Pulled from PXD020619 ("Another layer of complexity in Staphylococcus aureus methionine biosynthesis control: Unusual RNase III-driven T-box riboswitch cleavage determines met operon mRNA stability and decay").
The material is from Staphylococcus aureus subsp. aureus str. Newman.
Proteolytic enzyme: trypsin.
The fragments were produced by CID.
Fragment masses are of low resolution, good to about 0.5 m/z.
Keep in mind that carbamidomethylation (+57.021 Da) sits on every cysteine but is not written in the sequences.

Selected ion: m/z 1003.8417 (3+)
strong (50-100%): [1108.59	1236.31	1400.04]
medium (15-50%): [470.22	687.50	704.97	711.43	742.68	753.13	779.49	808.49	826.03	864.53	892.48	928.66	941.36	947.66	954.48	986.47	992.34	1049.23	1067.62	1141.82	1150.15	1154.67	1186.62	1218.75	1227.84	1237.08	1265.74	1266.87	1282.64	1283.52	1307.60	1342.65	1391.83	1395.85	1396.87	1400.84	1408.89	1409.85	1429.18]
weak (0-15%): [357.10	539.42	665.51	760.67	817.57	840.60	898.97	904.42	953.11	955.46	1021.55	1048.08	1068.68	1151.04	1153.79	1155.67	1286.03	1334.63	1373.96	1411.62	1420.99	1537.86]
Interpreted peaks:
mz,ion
539.42,y5+
711.43,y7+ +GD
840.60,y8+ +E
954.48,y9+ +N
1067.62,y10+ +L
1154.67,y11+ +S
1282.64,y12+ +Q
1395.85,y13+ +L
1048.08,y19++
904.42,y24+++
986.47,b9+
687.50,b12++ +K[Label:13C(6)15N(2)]K[Label:13C(6)15N(2)]D
864.53,b15++ +QLL
928.66,b16++ +Q
1150.15,b20++
1236.31,b22++ +GD
1286.03,b23++ +V
1400.04,b25++ +ID
1153.79,y21-H2O++
955.46,y9+ 13C
1068.68,y10+ 13C
1155.67,y11+ 13C
1283.52,y12+ 13C
1396.87,y13+ 13C
Sequence: AVEQEENDAK[Label:13C(6)15N(2)]K[Label:13C(6)15N(2)]DQLLQSLNEGDVIDGK[Label:13C(6)15N(2)] (confidence 99%)
Modifications: a heavy SILAC label on K10, a heavy SILAC label on K11 and a heavy SILAC label on K27; Backbone bonds with an ion: 14 of 26; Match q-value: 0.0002; Residues whose order the peaks leave open: A1-E3, Q4-D8, K10-D12, Q13-L14, G21-D22, I24-D25, G26-K27